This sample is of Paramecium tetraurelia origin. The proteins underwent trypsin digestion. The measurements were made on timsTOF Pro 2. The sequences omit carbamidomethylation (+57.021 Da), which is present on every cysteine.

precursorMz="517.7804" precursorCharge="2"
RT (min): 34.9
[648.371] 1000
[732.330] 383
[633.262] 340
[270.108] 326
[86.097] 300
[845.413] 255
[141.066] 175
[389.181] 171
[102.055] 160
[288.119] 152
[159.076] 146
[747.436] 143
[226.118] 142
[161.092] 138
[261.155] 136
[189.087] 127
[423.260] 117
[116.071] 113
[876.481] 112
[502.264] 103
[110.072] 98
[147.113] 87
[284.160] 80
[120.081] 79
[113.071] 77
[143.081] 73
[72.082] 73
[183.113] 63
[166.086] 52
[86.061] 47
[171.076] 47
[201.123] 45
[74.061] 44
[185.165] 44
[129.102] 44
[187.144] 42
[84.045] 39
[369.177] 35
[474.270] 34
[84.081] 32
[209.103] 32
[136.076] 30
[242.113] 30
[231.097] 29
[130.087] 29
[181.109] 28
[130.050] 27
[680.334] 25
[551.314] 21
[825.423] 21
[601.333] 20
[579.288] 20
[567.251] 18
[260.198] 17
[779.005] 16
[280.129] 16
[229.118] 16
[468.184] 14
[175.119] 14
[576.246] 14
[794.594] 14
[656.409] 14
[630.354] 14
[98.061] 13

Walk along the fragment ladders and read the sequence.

Converting the precursor at m/z 517.7804 (2+) to neutral mass gives 1033.546 Da.

y series from the C-terminal end, starting value H2O + H+ (19.018):
y1 147.113: +128.095 = K
y2 260.198: +113.085 = L/I
y3 423.260: +163.062 = Y
y4 551.314: +128.054 = Q
y5 648.371: +97.057 = P
y6 747.436: +99.065 = V
y7 876.481: +129.045 = E
From the final y ion to the full peptide (MH+): 158.07 = maybe A + S, or G + T; order not shown

Stepping through the b ions from the N-terminus, beginning from a proton (1.007):
b2 159.076: +158.069 = maybe A + S, or G + T; order not shown
b3 288.119: +129.043 = E

These steps get as far as [158.069 Da]EVPQYLK, leaving the gaps open. Mass does not tell L from I, so L stands for either.

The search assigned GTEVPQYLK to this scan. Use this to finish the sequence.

158.069: GT, 158.069 by calculation
Whole peptide: calculated 1033.544 Da, measured 1033.546.

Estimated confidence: confident
Peak assignments:
| m/z | ion |
|---|---|
| 72.082 | immonium V |
| 74.061 | immonium T |
| 84.045 | immonium E-H2O |
| 84.081 | immonium K-NH3 |
| 86.097 | immonium L/I |
| 102.055 | immonium E |
| 129.102 | y1-H2O |
| 130.087 | y1-NH3 |
| 136.076 | immonium Y |
| 141.066 | b2-H2O |
| 147.113 | y1 |
| 159.076 | b2 |
| 201.123 | int(EV-CO) |
| 226.118 | int(PQ) |
| 229.118 | int(EV) |
| 231.097 | int(TE) |
| 260.198 | y2 |
| 270.108 | b3-H2O |
| 288.119 | b3 |
| 369.177 | b4-H2O |
| 389.181 | int(PQY) |
| 423.260 | y3 |
| 502.264 | int(PQYL) |
| 551.314 | y4 |
| 648.371 | y5 |
| 747.436 | y6 |
| 876.481 | y7 |